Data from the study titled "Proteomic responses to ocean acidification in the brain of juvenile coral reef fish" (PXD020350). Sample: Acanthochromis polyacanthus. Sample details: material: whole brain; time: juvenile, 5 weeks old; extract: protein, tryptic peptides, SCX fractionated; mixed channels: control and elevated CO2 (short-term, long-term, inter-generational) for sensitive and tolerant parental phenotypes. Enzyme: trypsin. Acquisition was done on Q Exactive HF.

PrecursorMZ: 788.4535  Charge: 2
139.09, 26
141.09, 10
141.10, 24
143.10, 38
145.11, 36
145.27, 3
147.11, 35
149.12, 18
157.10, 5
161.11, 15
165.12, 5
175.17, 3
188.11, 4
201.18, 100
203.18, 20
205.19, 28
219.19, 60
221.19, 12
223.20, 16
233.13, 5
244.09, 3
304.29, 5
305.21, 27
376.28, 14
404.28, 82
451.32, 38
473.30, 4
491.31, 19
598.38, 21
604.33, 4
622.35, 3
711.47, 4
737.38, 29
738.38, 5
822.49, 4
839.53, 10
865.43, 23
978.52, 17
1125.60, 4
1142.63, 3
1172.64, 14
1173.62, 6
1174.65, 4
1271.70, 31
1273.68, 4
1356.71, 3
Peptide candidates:
  [iTRAQ8plex]-VSMDQLFK[iTRAQ8plex], secure, 99%
Formula: C57[13C]14H118N16[15N]2O19S | Explained intensity: 38% | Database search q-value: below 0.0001 | Source protein: Peroxiredoxin-5 (A0A3Q1F747) | Precursor neutral mass: 1574.892 Da
What each peak is:
b1	404.28
y1	451.32
b4	737.38
tag ion	305.21
b5	865.43
y2	598.38
b2	491.31
b6	978.52
a1	376.28
y7	1172.64
y4	839.53
b7	1125.60
y3	711.47
y4-NH3	822.49
b3-H2O	604.33
b2-H2O	473.30
b3	622.35